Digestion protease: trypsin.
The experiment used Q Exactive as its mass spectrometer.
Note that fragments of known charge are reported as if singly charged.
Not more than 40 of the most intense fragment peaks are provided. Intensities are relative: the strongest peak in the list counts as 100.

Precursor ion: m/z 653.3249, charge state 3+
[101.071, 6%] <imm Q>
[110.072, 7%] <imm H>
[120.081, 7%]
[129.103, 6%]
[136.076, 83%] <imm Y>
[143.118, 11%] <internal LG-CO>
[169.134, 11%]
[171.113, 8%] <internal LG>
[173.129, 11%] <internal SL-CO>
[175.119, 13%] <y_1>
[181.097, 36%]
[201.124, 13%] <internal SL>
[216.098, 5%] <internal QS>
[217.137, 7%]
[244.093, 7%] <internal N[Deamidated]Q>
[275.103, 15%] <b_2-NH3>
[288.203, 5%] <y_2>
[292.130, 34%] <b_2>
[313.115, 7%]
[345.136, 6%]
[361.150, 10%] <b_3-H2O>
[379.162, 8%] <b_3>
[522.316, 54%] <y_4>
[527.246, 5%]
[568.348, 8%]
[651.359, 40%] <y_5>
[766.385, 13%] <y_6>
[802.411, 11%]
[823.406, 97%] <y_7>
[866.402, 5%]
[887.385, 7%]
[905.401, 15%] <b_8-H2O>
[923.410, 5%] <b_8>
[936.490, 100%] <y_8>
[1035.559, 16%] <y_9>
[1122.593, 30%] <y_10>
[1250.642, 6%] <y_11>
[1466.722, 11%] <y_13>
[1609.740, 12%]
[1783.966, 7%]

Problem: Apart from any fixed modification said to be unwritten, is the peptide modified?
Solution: Yes, the peptide is modified: deamidation on N6.

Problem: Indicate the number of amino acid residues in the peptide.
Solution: Its length is 17 residues.

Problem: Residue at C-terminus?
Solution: The residue is arginine (R).

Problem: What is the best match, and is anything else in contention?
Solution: YQSLTN[Deamidated]QSVLGDEPHLR
Estimated confidence: 85%
Other candidates: YQSLTNQ[Deamidated]SVLGDEPHLR, 10%
Too few site-determining ions to place the modification firmly.

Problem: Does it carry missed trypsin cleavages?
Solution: Zero missed sites.

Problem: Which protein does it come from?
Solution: Heat shock protein 83 (HSP83, P12861), residues 46 to 62.

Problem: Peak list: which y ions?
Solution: y1, y2, y4, y5, y6, y7, y8, y9, y10, y11 and y13.